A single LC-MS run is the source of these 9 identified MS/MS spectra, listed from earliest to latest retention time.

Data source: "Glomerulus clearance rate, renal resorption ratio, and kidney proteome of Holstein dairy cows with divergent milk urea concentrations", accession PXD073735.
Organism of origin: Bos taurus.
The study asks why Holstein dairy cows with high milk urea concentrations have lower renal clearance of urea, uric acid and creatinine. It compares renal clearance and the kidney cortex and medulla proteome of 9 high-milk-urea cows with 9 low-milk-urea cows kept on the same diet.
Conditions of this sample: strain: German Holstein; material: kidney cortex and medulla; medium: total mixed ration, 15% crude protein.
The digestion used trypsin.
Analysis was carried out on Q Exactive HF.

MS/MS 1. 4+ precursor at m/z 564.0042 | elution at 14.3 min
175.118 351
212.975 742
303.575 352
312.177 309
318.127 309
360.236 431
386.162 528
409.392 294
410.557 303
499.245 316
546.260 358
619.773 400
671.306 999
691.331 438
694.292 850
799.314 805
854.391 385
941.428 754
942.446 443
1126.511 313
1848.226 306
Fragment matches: {"y1": 175.118, "y3": 360.236, "y6": 691.331, "y7": 854.391, "y8": 941.428, "y10": 1126.511, "y12++": 671.306, "b9": 799.314}
Proposed peptide: ATGHSGGGC[Propionamide]ISQGQSYDTDKGR (fairly confident, 90%)

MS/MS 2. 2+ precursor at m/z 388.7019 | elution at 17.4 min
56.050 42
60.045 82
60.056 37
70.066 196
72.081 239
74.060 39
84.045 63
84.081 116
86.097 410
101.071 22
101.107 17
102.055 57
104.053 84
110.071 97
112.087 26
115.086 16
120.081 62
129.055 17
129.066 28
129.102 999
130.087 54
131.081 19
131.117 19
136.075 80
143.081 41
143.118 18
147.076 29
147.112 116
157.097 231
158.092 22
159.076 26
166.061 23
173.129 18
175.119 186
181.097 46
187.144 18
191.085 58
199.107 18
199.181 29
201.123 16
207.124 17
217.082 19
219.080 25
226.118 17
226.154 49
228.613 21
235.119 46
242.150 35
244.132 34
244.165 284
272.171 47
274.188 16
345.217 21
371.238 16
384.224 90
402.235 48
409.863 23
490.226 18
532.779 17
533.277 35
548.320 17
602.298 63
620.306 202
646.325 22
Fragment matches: {"y1": 147.112, "y2": 244.165, "y3": 345.217, "y4": 402.235, "y5": 533.277, "y6": 620.306, "b2": 157.097, "b3": 244.132, "y1-NH3": 130.087, "y2-H2O": 226.154, "y4-H2O": 384.224, "y6-H2O": 602.298, "b3-H2O": 226.118, "a2": 129.102, "internal GT-CO": 131.081, "internal GT": 159.076, "internal TP-H2O": 181.097, "internal SM-CO": 191.085, "internal TP": 199.107, "internal SM": 219.080, "imm(S)": 60.045, "imm(P)": 70.066, "imm(V)": 72.081, "imm(T)": 74.060, "imm(K-NH3)": 84.081, "imm(K)": 101.107, "imm(M)": 104.053}
Proposed peptide: GVSMGTPK (confident, 99%)

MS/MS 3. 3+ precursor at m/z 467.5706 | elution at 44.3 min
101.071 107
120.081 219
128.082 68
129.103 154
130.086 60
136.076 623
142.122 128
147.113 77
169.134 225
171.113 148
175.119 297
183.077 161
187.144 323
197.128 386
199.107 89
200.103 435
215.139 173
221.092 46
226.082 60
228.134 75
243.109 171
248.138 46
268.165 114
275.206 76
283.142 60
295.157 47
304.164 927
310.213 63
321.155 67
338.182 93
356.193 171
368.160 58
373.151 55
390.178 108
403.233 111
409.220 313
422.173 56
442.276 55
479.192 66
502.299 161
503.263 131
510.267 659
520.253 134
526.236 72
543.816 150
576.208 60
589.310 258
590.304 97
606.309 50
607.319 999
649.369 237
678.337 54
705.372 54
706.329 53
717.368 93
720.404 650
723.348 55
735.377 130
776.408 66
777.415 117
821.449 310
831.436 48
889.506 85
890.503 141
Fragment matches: {"y1": 175.119, "y2": 338.182, "y3": 409.220, "y4": 510.267, "y5": 607.319, "y5++": 304.164, "y7": 735.377, "b2": 228.134, "b3": 356.193, "b4": 503.263, "b6": 723.348, "y2-NH3": 321.155, "y5-H2O": 589.310, "y5-H2O++": 295.157, "y7-H2O": 717.368, "internal PT-CO": 171.113, "internal PT": 199.107, "internal YG": 221.092, "internal NQ": 243.109, "internal FYG": 368.160, "internal NQF": 390.178, "imm(Q)": 101.071, "imm(F)": 120.081, "imm(Y)": 136.076}
Proposed peptide: INQFYGAPTAYR (confident, 99%)
Probable second peptide in the scan: ITAFVVER (2+), giving b2 215.139, y3 403.233, y4 502.299, y5 649.369, y6 720.404, y7 821.449

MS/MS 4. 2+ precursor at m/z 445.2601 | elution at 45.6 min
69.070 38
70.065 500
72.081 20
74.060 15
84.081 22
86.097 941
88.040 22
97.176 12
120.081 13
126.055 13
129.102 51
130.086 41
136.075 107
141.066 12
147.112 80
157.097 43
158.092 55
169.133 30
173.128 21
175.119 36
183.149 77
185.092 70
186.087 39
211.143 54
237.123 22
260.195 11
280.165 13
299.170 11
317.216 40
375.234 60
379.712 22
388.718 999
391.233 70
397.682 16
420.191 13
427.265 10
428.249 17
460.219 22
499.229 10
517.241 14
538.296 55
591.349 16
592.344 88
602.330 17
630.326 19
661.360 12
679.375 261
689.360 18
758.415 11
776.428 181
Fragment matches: {"y1": 147.112, "y2": 260.195, "y3": 317.216, "y5": 592.344, "y6": 679.375, "y7": 776.428, "y7++": 388.718, "b2": 211.143, "b6": 630.326, "y1-H2O": 129.102, "y1-NH3": 130.086, "y4-H2O": 427.265, "y4-NH3": 428.249, "y6-H2O": 661.360, "y7-H2O": 758.415, "y7-H2O++": 379.712, "b3-H2O": 280.165, "a2": 183.149, "a6": 602.330, "internal PS-CO": 157.097, "internal QG-CO": 158.092, "internal PS": 185.092, "internal QG": 186.087, "internal QGL": 299.170, "internal PSFQ": 460.219, "internal PSFQG": 517.241, "imm(P)": 70.065, "imm(K-NH3)": 84.081, "imm(L/I)": 86.097, "imm(F)": 120.081}
Proposed peptide: IPSFQGLK (confident, 99%)

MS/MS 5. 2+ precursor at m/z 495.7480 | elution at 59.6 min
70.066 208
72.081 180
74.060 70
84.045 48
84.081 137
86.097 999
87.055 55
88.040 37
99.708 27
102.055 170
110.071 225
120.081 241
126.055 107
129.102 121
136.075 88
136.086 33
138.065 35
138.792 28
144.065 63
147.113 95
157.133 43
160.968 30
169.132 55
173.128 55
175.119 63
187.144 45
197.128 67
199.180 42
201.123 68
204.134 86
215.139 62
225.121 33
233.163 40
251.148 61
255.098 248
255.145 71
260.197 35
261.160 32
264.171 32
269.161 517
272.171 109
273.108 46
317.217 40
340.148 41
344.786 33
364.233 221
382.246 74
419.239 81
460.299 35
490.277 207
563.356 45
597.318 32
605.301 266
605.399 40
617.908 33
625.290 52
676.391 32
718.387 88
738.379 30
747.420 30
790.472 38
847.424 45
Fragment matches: {"y1": 175.119, "y2": 272.171, "y3": 419.239, "y4": 490.277, "y5": 605.301, "y6": 718.387, "y7": 847.424, "b1": 144.065, "b2": 273.108, "y2-NH3": 255.145, "b2-H2O": 255.098, "imm(P)": 70.066, "imm(T)": 74.060, "imm(E-H2O)": 84.045, "imm(L/I)": 86.097, "imm(D)": 88.040, "imm(E)": 102.055, "imm(F)": 120.081}
Proposed peptide: [Acetyl]-TEIDAFPR (confident, 99%)

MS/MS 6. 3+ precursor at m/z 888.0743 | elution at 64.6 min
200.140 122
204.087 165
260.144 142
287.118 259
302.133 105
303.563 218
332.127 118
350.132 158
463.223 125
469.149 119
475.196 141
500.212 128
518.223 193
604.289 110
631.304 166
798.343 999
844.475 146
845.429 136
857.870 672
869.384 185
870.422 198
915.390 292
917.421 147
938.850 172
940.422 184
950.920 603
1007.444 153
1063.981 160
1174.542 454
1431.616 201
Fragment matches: {"y2": 287.118, "y4": 475.196, "y7": 798.343, "y8": 869.384, "y9": 940.422, "y11": 1174.542, "y13": 1431.616, "y16++": 857.870, "y17++": 915.390, "y18++": 950.920, "y19++": 1007.444, "y20++": 1063.981, "b3": 302.133, "b5-H2O": 518.223, "b6-H2O": 631.304, "internal DSF": 350.132}
Proposed peptide: SVDSFLLADGPEEQPHAAPPESTHM (confident, 99%)

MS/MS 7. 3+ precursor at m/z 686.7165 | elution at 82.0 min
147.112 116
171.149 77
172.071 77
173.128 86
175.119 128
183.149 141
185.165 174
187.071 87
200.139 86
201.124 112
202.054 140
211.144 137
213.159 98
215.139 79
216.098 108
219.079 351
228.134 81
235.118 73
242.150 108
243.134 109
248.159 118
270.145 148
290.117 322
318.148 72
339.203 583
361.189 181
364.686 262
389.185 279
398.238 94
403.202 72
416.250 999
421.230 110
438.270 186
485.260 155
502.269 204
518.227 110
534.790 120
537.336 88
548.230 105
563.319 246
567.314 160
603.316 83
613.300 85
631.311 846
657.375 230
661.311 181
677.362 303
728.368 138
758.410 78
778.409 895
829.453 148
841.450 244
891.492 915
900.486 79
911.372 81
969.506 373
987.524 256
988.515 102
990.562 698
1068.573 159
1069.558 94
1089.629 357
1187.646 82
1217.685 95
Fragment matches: {"y1": 147.112, "y2": 248.159, "y4": 416.250, "y5": 563.319, "y6": 677.362, "y7": 778.409, "y8": 891.492, "y9": 990.562, "y10": 1089.629, "y11": 1217.685, "b2": 219.079, "b3": 290.117, "b4": 389.185, "b5": 502.269, "b6": 631.311, "b7": 728.368, "b8": 841.450, "b9": 969.506, "b10": 1068.573, "y4-H2O": 398.238, "y12-NH3++": 657.375, "b5-CH4SO": 438.270, "b6-CH4SO": 567.314, "b6-H2O": 613.300, "a4": 361.189, "a6": 603.316, "internal PL-CO": 183.149, "internal VL-CO": 185.165, "internal QV-CO": 200.139, "internal PL": 211.144, "internal VL": 213.159, "internal IT": 215.139, "internal TN": 216.098, "internal QV": 228.134, "internal LQ": 242.150, "internal LE": 243.134, "internal PAT": 270.145, "internal M[Oxidation]AV": 318.148, "internal PLQ": 339.203, "internal PLQVV": 537.336}
Proposed peptide: AM[Oxidation]AVLEPLQVVITNFPATK (confident, 99%)

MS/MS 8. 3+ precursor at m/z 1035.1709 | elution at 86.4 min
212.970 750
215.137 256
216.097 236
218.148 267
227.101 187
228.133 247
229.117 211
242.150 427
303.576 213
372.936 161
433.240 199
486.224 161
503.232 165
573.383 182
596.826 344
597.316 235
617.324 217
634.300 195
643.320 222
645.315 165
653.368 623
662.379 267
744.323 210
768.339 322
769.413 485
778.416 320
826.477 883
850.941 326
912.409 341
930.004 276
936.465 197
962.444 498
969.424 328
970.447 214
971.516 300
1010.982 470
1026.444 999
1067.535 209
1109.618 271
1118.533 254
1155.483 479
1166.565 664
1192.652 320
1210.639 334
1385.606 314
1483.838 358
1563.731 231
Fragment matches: {"y2": 218.148, "y4": 433.240, "y7": 768.339, "y9": 912.409, "y10": 969.424, "y11": 1026.444, "y12": 1155.483, "y14": 1385.606, "b9": 826.477, "b11": 1109.618, "b12": 1210.639, "y6-CH4SO": 617.324, "y11-CH4SO": 962.444, "b12-H2O": 1192.652}
Proposed peptide: VPLIGFAGAPWTLMTYMVEGGGSSTM[Oxidation]SQAK (fairly confident, 90%)

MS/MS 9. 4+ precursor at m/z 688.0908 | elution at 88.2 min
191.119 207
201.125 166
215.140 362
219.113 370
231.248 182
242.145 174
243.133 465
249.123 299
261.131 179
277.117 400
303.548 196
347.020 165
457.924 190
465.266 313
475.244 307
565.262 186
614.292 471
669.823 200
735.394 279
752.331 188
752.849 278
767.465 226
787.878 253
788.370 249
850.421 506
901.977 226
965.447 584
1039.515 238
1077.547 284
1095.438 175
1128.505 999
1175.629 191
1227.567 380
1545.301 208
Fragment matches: {"y3": 475.244, "y5": 735.394, "y6": 850.421, "y7": 965.447, "y8": 1128.505, "y9": 1227.567, "y9++": 614.292, "y12++": 787.878, "b2": 243.133, "b11": 1175.629, "y10-H2O++": 669.823, "a2": 215.140, "internal AF-CO": 191.119, "internal AF": 219.113, "internal FE-CO": 249.123, "internal FE": 277.117}
Proposed peptide: LELVHQGPMAVAFEVYDDFLHYR (fairly confident, 90%)